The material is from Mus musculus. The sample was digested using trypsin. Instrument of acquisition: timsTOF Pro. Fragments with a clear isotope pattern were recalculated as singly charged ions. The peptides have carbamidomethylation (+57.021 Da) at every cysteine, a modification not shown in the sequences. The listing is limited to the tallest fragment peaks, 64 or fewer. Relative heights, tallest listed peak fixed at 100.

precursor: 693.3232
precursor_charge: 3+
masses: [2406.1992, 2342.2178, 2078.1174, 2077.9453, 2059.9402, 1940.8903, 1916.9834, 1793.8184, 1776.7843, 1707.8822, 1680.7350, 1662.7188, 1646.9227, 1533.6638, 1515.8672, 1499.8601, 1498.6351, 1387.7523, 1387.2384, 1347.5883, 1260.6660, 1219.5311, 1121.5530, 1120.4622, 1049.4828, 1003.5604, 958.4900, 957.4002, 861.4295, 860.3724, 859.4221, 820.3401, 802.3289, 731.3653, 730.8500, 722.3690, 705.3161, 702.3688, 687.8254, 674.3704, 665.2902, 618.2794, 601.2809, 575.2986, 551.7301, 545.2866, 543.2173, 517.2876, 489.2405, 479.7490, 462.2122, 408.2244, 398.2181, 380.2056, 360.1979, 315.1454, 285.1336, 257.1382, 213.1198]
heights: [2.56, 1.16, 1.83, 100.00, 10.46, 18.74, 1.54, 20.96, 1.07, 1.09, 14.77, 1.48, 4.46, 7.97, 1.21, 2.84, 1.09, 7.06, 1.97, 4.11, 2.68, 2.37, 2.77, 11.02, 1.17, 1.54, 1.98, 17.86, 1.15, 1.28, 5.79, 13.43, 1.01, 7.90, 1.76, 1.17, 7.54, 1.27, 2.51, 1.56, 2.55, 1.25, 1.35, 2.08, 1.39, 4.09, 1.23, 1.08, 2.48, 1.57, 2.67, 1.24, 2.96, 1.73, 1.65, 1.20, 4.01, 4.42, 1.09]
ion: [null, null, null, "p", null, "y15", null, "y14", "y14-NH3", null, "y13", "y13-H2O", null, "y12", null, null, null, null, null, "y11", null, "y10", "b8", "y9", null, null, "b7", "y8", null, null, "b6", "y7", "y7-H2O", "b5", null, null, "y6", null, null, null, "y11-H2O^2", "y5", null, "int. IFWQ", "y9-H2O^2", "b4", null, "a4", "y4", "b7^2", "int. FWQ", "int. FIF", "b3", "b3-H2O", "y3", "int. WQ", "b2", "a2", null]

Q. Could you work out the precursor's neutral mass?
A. 2076.948 Da. Working: subtract the proton mass 1.00728 from the m/z, then multiply by 3.

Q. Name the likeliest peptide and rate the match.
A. HFIFWQVYHDSEEGQR (near certain)

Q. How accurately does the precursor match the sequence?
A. We calculate m/z 693.3220, so the error is +1.7 ppm.